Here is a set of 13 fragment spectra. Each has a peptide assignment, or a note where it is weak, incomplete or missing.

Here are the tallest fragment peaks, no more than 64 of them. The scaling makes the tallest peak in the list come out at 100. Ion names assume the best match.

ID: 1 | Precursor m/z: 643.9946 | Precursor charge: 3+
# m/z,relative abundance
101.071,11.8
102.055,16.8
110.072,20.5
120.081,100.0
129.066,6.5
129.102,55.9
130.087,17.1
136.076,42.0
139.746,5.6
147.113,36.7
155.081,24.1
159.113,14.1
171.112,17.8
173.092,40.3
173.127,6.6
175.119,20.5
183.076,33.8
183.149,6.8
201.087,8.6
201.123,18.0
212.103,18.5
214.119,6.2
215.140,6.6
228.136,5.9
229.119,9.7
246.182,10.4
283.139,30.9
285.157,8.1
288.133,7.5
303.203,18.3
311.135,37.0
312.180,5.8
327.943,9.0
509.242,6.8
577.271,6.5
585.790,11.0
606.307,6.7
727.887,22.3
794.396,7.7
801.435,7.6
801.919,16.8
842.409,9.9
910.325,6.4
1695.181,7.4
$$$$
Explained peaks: 147.11 y1, 246.18 y2, 303.20 y3, 727.89 y12++, 201.09 b2, 129.10 y1-H2O, 130.09 y1-NH3, 183.08 b2-H2O, 311.14 b4-H2O, 842.41 b8-H2O, 102.06 a1, 173.09 a2, 129.07 int(AG), 201.12 int(ID-CO), 229.12 int(ID), 285.16 int(QGV), 101.07 Q immonium, 120.08 F immonium, 136.08 Y immonium
Putative IDs:
1. EAGAFIDRYLESFQGVK: high
Error: -0.7 ppm

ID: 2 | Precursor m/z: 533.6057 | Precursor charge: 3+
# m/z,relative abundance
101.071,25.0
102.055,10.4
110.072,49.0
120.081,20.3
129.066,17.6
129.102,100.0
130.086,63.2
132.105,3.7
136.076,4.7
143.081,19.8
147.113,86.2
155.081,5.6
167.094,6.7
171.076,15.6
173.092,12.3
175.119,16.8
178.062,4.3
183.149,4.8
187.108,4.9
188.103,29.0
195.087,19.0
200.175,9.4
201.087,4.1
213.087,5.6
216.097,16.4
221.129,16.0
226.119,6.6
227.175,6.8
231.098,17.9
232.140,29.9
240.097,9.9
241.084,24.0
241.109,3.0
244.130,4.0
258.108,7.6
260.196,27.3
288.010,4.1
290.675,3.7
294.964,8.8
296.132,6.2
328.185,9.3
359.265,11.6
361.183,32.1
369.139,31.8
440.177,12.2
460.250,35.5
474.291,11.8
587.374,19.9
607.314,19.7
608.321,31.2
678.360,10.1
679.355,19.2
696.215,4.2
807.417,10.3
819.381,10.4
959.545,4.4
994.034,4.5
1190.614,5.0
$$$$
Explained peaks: 147.11 y1, 260.20 y2, 359.27 y3, 474.29 y4, 587.37 y5, 959.55 y8, 216.10 b2, 129.10 y1-H2O, 130.09 y1-NH3, 188.10 a2, 296.13 int(TGH), 328.19 int(LDV), 102.06 E immonium, 110.07 H immonium
Putative IDs:
1. NTGHTEEDKLDVLK: very high
Error: +0.3 ppm

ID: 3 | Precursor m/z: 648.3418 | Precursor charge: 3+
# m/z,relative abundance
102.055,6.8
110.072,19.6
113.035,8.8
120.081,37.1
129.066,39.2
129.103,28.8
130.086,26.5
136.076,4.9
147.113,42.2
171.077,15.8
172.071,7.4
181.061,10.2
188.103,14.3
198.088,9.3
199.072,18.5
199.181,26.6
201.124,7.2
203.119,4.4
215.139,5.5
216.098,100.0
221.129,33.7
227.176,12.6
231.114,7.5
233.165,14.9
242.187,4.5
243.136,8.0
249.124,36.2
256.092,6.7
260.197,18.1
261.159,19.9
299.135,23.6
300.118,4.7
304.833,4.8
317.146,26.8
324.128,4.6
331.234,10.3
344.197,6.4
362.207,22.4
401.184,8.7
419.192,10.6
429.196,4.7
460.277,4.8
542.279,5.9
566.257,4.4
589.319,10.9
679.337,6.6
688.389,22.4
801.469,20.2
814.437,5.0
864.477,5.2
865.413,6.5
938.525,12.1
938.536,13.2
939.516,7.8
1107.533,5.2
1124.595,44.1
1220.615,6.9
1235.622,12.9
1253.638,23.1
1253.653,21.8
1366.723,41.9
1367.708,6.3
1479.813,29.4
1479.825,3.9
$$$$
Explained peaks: 147.11 y1, 260.20 y2, 331.23 y3, 460.28 y4, 589.32 y5, 688.39 y6, 801.47 y7, 938.53 y8, 1124.60 y10, 1253.64 y11, 1366.72 y12, 1479.81 y13, 216.10 b2, 317.15 b3, 129.10 y1-H2O, 130.09 y1-NH3, 242.19 y2-H2O, 1235.62 y11-H2O, 198.09 b2-H2O, 199.07 b2-NH3, 299.14 b3-H2O, 300.12 b3-NH3, 188.10 a2, 199.18 int(LI-CO), 215.14 int(IE-CO), 221.13 int(TF-CO), 227.18 int(LI), 231.11 int(TF-H2O), 233.17 int(FL-CO), 243.14 int(IE), 249.12 int(TF), 261.16 int(FL), 324.13 int(GEH), 344.20 int(TFL-H2O), 362.21 int(TFL), 429.20 int(IEGE), 102.06 E immonium, 110.07 H immonium, 120.08 F immonium
Putative IDs:
1. TNTFLIEGEHLVEEALK: very high
Error: -0.6 ppm

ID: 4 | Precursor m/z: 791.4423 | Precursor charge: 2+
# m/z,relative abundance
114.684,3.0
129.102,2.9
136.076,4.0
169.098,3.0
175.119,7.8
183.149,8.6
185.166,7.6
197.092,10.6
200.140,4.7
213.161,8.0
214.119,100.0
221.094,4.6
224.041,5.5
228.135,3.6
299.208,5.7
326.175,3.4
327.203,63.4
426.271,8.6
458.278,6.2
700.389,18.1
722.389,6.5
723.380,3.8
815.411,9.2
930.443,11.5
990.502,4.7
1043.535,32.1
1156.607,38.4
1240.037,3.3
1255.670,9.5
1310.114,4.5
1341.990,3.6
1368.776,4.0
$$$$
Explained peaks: 175.12 y1, 700.39 y5, 815.41 y6, 930.44 y7, 1043.54 y8, 1156.61 y9, 1255.67 y10, 1368.78 y11, 214.12 b2, 327.20 b3, 426.27 b4, 197.09 b2-NH3, 299.21 a3, 185.17 int(IV-CO), 200.14 int(NI-CO), 213.16 int(IV), 228.14 int(NI)
Putative IDs:
1. VNIVIIDDHQLFR: very high
Error: +1.6 ppm

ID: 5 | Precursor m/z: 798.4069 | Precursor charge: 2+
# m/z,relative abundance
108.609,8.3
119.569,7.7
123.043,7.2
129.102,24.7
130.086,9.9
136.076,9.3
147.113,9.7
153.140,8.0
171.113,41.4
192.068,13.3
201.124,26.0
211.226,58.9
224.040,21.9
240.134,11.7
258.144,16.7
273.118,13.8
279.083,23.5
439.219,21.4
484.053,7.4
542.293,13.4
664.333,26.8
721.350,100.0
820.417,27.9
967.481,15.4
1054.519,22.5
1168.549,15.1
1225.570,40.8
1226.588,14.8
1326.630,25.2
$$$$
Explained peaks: 147.11 y1, 439.22 y3, 664.33 y5, 721.35 y6, 820.42 y7, 967.48 y8, 1054.52 y9, 1168.55 y10, 1225.57 y11, 1326.63 y12, 171.11 b2, 542.29 b6, 129.10 y1-H2O, 130.09 y1-NH3, 258.14 y2-H2O, 201.12 int(VT), 273.12 int(TGN), 136.08 Y immonium
Putative IDs:
1. LGVTGNSFVGPQYEK: very high
Error: +0.1 ppm

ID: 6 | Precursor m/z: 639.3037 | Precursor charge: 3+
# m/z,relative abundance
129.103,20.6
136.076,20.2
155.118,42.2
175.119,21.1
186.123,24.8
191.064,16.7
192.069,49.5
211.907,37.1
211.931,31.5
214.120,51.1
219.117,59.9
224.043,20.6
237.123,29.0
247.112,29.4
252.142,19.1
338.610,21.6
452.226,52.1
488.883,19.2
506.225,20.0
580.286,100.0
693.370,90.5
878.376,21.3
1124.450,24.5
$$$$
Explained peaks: 175.12 y1, 452.23 y3, 580.29 y4, 693.37 y5, 247.11 b2, 219.12 a2, 136.08 Y immonium
Putative IDs:
1. M(ox)VYREGQEDVIQYNR: high
Error: -0.1 ppm

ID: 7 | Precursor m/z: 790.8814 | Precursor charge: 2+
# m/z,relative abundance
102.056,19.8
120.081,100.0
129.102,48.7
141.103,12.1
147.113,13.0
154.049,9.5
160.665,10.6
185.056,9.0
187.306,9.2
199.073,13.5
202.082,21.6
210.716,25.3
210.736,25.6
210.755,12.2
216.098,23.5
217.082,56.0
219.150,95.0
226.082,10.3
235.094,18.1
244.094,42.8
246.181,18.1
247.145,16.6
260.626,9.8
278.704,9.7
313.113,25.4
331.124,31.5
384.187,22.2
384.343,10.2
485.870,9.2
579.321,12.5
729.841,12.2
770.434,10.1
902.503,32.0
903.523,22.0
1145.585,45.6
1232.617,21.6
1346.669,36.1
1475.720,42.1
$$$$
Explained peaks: 235.09 y2, 247.15 b2, 902.50 b7, 1145.59 b10, 1232.62 b11, 1346.67 b12, 1475.72 b13, 217.08 y2-H2O, 331.12 y3-H2O, 729.84 b13-NH3++, 219.15 a2, 202.08 int(SN), 216.10 int(NE-CO), 226.08 int(NE-H2O), 244.09 int(NE), 102.06 E immonium, 120.08 F immonium
Putative IDs:
1. FVKREEIGGESNES: high
Error: +0.3 ppm

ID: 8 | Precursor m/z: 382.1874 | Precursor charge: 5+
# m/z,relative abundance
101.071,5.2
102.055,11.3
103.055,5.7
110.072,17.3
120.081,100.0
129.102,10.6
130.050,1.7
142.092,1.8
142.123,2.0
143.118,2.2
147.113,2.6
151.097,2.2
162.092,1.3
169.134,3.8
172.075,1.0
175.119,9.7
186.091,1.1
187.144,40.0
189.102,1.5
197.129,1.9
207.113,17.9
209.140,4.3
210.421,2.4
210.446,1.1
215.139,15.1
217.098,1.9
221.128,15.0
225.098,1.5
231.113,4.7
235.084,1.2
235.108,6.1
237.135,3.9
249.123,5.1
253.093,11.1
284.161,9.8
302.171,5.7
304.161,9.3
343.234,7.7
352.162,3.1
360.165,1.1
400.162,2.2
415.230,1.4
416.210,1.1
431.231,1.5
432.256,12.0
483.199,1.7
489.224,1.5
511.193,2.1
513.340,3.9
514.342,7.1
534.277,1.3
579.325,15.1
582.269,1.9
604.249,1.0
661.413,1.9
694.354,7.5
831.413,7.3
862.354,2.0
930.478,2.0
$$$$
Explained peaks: 175.12 y1, 304.16 y2, 432.26 y3, 579.33 y4, 694.35 y5, 831.41 y6, 416.21 y6++, 930.48 y7, 534.28 y8++, 215.14 b2, 302.17 b3, 489.22 b8++, 415.23 y3-NH3, 197.13 b2-H2O, 284.16 b3-H2O, 431.23 b4-H2O, 187.14 a2, 207.11 int(SF-CO), 209.14 int(HV-CO), 217.10 int(SF-H2O), 225.10 int(DH-CO), 235.11 int(SF), 237.14 int(HV), 253.09 int(DH), 352.16 int(DHV), 400.16 int(FDH), 102.06 E immonium, 110.07 H immonium, 120.08 F immonium
Putative IDs:
1. TISFEFDHVHDFKER: very high
Error: -0.2 ppm

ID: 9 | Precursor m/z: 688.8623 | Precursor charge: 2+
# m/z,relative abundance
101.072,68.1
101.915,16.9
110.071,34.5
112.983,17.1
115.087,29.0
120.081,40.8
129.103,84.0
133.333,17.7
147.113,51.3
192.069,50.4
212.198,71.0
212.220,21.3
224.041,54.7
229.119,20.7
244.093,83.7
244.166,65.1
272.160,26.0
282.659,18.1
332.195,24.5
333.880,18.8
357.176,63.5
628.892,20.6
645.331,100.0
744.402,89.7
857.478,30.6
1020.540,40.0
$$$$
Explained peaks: 147.11 y1, 332.20 y3, 645.33 y6, 744.40 y7, 857.48 y8, 1020.54 y9, 229.12 b2, 357.18 b3, 129.10 y1-H2O, 101.07 Q immonium
Putative IDs:
1. LDQYIVGQQNAK: very high
Error: +0.3 ppm

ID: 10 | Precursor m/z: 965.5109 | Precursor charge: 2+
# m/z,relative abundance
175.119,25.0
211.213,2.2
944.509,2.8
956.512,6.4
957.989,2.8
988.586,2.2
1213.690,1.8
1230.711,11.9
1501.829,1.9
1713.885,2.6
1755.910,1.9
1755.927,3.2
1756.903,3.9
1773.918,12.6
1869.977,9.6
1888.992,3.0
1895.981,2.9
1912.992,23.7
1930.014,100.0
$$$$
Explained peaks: 175.12 y1, 988.59 y8, 1230.71 y10, 1501.83 y13, 1755.91 b16, 1213.69 y10-NH3, 956.51 prec-H2O++, 1930.01 prec, 1756.90 b16 iso1
Putative IDs:
1. VAEEGVDLEYGARPLRR: high
Error: +0.2 ppm

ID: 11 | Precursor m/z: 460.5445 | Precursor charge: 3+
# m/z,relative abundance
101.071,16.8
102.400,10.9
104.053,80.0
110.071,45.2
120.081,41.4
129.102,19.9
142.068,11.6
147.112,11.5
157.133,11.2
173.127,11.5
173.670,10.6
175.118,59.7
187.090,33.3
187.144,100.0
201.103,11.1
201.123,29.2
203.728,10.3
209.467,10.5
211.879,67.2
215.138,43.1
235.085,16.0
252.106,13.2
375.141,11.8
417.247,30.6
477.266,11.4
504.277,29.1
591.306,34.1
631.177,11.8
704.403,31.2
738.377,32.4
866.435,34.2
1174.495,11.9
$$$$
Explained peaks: 175.12 y1, 417.25 y3, 504.28 y4, 591.31 y5, 738.38 y6, 866.44 y7, 173.13 int(SL-CO), 201.12 int(SL), 252.11 int(NH), 101.07 Q immonium, 104.05 M immonium, 110.07 H immonium, 120.08 F immonium
Putative IDs:
1. MMNHQFSSLER: very high
Error: -0.4 ppm

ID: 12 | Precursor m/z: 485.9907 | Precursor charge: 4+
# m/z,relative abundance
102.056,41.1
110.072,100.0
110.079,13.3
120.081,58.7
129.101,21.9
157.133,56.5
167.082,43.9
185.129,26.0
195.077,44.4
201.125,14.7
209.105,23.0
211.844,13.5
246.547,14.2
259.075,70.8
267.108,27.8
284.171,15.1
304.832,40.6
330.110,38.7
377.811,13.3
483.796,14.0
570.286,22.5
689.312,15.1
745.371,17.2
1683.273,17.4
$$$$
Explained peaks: 284.17 y2, 570.29 y9++, 689.31 b6, 129.10 y1-H2O, 259.08 b2-H2O, 330.11 b3-H2O, 102.06 a1, 157.13 int(AL-CO), 185.13 int(AL), 209.11 int(AH), 267.11 int(HE), 110.07 H immonium, 120.08 F immonium
Putative IDs:
1. EM(ox)ALVEIAHELFEEHK: low

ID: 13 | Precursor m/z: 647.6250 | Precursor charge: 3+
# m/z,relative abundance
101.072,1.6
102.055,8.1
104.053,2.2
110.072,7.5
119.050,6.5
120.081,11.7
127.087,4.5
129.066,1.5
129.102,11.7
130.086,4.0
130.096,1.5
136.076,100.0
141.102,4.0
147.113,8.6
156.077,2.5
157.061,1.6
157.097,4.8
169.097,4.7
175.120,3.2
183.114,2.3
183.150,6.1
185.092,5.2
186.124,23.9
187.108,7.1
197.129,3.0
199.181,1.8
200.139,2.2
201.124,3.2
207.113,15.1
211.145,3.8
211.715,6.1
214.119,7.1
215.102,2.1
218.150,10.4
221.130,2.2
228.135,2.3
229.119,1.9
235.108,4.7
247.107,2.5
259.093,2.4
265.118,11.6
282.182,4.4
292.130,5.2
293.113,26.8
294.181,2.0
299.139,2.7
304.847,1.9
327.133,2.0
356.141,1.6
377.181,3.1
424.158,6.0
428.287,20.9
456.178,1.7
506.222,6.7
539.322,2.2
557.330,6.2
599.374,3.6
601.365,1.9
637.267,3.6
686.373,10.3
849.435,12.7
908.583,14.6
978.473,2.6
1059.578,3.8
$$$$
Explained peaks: 147.11 y1, 218.15 y2, 428.29 y4, 557.33 y5, 686.37 y6, 849.44 y7, 978.47 y8, 214.12 b2, 377.18 b3, 506.22 b4, 637.27 b5, 129.10 y1-H2O, 130.09 y1-NH3, 200.14 y2-H2O, 201.12 y2-NH3, 539.32 y5-H2O, 186.12 a2, 183.15 int(PI-CO), 211.15 int(PI), 259.09 int(EE), 265.12 int(YE-CO), 282.18 int(PIA), 293.11 int(YE), 299.14 int(YY-CO), 327.13 int(YY), 456.18 int(YYE), 102.06 E immonium, 104.05 M immonium, 136.08 Y immonium
Putative IDs:
1. NVYEMYYEYEEPIAK: very high
Error: -0.9 ppm

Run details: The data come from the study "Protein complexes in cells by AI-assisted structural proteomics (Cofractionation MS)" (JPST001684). Sample source (organism): Bacillus subtilis subsp. subtilis str. 168. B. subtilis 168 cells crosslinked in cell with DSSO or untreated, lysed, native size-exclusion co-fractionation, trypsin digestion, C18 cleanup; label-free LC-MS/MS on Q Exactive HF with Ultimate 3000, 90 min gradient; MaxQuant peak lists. For digestion, trypsin was used.